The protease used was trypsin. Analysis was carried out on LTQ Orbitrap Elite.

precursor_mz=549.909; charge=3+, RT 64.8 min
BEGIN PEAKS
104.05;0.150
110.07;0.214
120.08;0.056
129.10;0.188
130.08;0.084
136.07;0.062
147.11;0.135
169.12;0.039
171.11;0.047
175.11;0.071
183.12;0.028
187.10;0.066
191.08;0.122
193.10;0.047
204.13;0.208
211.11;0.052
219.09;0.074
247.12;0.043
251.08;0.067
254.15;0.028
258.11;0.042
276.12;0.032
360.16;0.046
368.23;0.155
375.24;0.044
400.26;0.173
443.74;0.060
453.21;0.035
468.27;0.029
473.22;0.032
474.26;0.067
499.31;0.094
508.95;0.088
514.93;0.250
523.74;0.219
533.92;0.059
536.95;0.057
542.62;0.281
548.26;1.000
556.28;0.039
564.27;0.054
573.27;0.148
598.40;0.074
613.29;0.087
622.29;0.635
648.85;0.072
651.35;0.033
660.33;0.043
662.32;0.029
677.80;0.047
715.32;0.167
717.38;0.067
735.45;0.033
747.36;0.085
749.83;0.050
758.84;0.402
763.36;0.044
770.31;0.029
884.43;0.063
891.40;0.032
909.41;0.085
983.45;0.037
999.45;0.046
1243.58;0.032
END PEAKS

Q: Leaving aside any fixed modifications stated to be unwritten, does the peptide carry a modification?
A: No modifications to list.

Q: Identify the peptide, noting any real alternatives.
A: MSGEPFDHSADGLER (99%)

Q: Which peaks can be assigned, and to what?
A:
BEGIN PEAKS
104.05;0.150 imm(M)
110.07;0.214 imm(H)
120.08;0.056 ?
129.10;0.188 ?
130.08;0.084 ?
136.07;0.062 ?
147.11;0.135 ?
169.12;0.039 ?
171.11;0.047 ?
175.11;0.071 ?
183.12;0.028 ?
187.10;0.066 ?
191.08;0.122 a2+
193.10;0.047 ?
204.13;0.208 ?
211.11;0.052 ?
219.09;0.074 ?
247.12;0.043 ?
251.08;0.067 ?
254.15;0.028 ?
258.11;0.042 ?
276.12;0.032 ?
360.16;0.046 PFD internal
368.23;0.155 ?
375.24;0.044 ?
400.26;0.173 ?
443.74;0.060 ?
453.21;0.035 ?
468.27;0.029 ?
473.22;0.032 ?
474.26;0.067 y4+
499.31;0.094 ?
508.95;0.088 ?
514.93;0.250 ?
523.74;0.219 ?
533.92;0.059 ?
536.95;0.057 ?
542.62;0.281 ?
548.26;1.000 ?
556.28;0.039 ?
564.27;0.054 ?
573.27;0.148 ?
598.40;0.074 ?
613.29;0.087 y11-H2O++
622.29;0.635 y11++
648.85;0.072 ?
651.35;0.033 ?
660.33;0.043 y6+
662.32;0.029 ?
677.80;0.047 y12-H2O++
715.32;0.167 y13++
717.38;0.067 ?
735.45;0.033 ?
747.36;0.085 y7+
749.83;0.050 y14-H2O++
758.84;0.402 y14++
763.36;0.044 ?
770.31;0.029 ?
884.43;0.063 y8+
891.40;0.032 ?
909.41;0.085 ?
983.45;0.037 ?
999.45;0.046 y9+
1243.58;0.032 y11+
END PEAKS

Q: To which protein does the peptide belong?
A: C-type lectin domain-containing protein (HPBE_LOCUS14505, A0A3P7ZD72), residues 216 to 230.

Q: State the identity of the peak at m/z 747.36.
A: You are looking at y7+ at m/z 747.36, which corresponds to the last 7 residues (SADGLER), charge 1+.

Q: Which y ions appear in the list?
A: y4, y6, y7, y8, y9, y11, y13 and y14.